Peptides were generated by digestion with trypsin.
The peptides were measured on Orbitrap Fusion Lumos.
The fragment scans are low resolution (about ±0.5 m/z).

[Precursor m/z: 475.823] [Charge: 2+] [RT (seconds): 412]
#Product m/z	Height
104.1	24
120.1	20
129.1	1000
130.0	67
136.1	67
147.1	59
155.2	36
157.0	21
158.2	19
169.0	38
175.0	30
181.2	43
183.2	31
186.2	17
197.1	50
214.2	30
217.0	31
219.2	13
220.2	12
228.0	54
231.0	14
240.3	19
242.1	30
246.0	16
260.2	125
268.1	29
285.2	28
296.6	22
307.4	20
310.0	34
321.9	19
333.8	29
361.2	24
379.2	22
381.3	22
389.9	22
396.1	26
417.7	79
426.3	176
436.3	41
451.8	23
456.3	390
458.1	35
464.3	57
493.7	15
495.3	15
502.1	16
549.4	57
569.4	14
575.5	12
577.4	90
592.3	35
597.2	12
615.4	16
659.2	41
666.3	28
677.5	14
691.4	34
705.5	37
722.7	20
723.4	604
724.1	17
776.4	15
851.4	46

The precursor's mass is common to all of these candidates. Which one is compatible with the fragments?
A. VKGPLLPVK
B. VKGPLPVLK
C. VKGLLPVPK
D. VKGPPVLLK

B, namely VKGPLPVLK. Match counts for b and y ions: 13 for A, 15 for B, 9 for C and 12 for D.

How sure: very strong
Peak assignments:
129.1	y1-18
147.1	y1
242.1	y2-18
260.2	y2
268.1	b3-17
333.8	y6^2
426.3	y8^2
456.3	y4
495.3	b5
592.3	b6
691.4	b7
705.5	y7-18
723.4	y7
851.4	y8